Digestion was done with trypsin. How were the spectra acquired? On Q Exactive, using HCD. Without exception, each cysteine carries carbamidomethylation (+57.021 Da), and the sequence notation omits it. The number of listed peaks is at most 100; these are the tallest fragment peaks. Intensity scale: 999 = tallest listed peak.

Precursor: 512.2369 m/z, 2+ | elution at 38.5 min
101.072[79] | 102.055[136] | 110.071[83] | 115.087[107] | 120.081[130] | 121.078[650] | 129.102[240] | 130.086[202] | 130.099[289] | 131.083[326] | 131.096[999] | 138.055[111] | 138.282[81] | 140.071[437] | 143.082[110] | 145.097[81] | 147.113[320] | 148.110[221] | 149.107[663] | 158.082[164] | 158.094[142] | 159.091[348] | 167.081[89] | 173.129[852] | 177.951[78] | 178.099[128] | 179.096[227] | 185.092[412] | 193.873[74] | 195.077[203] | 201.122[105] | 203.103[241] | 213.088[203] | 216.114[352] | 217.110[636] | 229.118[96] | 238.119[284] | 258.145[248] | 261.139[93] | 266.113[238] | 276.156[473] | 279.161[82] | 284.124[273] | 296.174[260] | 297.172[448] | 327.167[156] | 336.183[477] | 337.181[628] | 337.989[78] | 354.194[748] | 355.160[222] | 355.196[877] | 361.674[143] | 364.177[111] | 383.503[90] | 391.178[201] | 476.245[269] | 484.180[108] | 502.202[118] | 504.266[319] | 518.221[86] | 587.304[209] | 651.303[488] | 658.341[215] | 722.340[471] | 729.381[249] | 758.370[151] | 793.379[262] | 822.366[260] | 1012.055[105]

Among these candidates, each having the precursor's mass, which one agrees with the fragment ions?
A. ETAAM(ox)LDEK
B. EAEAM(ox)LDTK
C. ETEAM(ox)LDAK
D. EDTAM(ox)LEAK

Answer: A

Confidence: confident, 99%
Interpreted peaks:
147.11,y1
276.16,y2
504.27,y4
651.30,y5
722.34,y6
361.67,y6(2+)
793.38,y7
129.10,y1-H2O
130.09,y1-NH3
258.15,y2-H2O
587.30,y5-CH4SO
658.34,y6-CH4SO
729.38,y7-CH4SO
213.09,b2-H2O
284.12,b3-H2O
355.16,b4-H2O
502.20,b5-H2O
102.06,a1
203.10,a2